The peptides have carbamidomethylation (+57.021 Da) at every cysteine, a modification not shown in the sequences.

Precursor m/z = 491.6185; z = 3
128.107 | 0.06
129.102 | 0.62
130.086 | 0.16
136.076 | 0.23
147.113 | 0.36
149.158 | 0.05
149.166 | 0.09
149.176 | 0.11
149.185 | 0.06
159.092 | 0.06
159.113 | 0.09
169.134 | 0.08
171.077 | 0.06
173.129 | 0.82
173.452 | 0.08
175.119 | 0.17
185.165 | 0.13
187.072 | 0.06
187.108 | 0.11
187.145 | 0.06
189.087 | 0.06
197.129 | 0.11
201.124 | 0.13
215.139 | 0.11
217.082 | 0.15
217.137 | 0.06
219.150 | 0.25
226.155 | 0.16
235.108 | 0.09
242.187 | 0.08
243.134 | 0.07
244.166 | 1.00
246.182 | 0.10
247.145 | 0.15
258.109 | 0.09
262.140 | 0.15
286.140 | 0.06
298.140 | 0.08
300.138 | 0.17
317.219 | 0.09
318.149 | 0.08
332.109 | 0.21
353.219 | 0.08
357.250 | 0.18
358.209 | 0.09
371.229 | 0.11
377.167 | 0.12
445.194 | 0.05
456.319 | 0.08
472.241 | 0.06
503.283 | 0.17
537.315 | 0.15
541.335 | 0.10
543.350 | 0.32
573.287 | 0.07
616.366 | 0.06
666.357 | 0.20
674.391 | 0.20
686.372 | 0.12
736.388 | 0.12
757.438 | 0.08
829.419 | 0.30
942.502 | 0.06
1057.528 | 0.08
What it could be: {"IKESVELMSVLPK": "99%"}
Mods: none; Explained intensity: 39%; Protein match: Ribosome-binding ATPase YchF (ychF, D5RB30); Location: 155-167; Measured neutral mass: 1471.834 Da; Order not fixed by the main ion series: I1-K2, S4-E6
Marked peaks: y1-H2O+ = 129.102, y1-NH3+ = 130.086, y1+ = 147.113, y2-H2O+ = 226.155, b2+ = 242.187, y2+ = 244.166, MSV-H2O internal = 300.138, MSV internal = 318.149, b3-H2O+ = 353.219, y3+ = 357.250, b3+ = 371.229, ESVE internal = 445.194, y4+ = 456.319, y5+ = 543.350, y6+ = 674.391, b6+ = 686.372

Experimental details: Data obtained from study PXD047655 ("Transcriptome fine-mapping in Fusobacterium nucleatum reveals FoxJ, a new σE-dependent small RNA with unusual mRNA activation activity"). Species sampled: Fusobacterium nucleatum subsp. nucleatum ATCC 23726. Enzymatic digestion was performed using trypsin. Note that the data were acquired on Orbitrap Fusion with HCD fragmentation.